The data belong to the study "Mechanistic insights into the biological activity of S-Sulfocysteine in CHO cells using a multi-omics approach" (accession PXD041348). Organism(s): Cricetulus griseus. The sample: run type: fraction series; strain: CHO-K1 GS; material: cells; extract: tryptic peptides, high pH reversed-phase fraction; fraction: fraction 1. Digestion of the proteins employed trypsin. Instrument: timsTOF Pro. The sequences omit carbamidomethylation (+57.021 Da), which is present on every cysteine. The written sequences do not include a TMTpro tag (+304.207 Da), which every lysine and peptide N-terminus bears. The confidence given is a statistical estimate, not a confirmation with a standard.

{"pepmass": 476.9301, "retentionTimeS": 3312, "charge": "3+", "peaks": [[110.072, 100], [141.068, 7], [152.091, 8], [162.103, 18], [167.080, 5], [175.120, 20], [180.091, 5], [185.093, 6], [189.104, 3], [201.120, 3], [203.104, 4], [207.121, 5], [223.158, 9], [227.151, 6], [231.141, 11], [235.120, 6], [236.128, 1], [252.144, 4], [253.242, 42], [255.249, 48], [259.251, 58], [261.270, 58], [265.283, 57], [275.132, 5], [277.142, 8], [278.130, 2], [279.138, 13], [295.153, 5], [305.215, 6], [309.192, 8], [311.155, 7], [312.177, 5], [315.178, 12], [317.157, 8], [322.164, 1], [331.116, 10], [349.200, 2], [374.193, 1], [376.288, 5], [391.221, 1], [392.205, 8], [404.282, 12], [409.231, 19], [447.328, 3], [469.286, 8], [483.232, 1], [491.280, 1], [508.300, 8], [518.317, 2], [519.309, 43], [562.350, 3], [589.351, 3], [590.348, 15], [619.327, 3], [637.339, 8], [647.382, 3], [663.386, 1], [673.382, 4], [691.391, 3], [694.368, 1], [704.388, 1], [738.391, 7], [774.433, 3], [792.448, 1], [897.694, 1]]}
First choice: VDATTEVPHR 99%
Mods: only the fixed ones
Chemical formula: C55[13C]7H102N16[15N]2O20
Calculated mass: 1427.7693 Da
Error: -0.6 ppm
Bonds covered: 9 of 9
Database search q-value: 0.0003
Observed mass: 1427.768 Da
Residues the ladder does not order: none
Peaks accounted for:
ion	m/z
imm H	110.072
y1	175.120
y2-NH3	295.153
whole tag	305.215
y2	312.177
a1	376.288
y3-H2O	391.221
y3-NH3	392.205
b1	404.282
y3	409.231
y4-NH3	491.280
y4	508.300
b2	519.309
a3	562.350
b3	590.348
y5-H2O	619.327
y5	637.339
b4-H2O	673.382
b4	691.391
y6	738.391
b5-H2O	774.433
b5	792.448